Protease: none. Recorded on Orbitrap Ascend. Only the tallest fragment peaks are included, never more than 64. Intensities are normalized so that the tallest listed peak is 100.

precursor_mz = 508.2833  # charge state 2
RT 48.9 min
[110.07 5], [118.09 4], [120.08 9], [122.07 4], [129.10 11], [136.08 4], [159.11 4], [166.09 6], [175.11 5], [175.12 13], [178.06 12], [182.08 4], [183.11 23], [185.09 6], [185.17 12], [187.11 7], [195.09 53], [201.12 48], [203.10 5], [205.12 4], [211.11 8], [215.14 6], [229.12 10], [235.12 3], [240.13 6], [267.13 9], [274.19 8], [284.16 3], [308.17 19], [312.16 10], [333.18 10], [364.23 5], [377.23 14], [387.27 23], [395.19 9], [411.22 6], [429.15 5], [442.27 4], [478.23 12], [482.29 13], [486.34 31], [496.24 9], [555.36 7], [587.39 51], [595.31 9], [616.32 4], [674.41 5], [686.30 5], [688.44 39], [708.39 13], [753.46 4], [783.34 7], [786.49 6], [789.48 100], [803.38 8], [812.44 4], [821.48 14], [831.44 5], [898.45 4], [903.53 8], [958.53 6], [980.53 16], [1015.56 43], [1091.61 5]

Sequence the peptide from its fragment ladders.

The precursor m/z of 508.2833 at charge 2+ translates to a neutral mass of 1014.552 Da.

y ions, from the C-terminus, starting at water plus a proton (19.018):
y1 166.09: +147.07 = F
y2 267.13: +101.04 = T
y? 595.31: +328.18 = a gap, left open
y? 708.39: +113.08 = L/I
y? 821.48: +113.09 = L/I
y? 958.53: +137.05 = H
Last y ion to whole peptide (MH+): 57.03 = G

b ladder, read from the N-terminal end, beginning with a proton (1.007):
b2 195.09: +194.08 = a gap, perhaps G + H
b3 308.17: +113.08 = L/I

Combined: GHLL<gap 328.18>TF. These steps give only the mass of each gap. Leu and Ile weigh the same, so both are written L.

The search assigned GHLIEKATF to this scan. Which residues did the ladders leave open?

- EKA: calculated 328.175, observed 328.18
The peptide's calculated mass is 1014.550 Da.

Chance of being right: 0.99
Annotated peaks: imm. H (110.07), imm. F (120.08), y1 (166.09), b2 (195.09), y2 (267.13), b3 (308.17), y5 (595.31), y6 (708.39), y7 (821.48), y8 (958.53), parent (1015.56)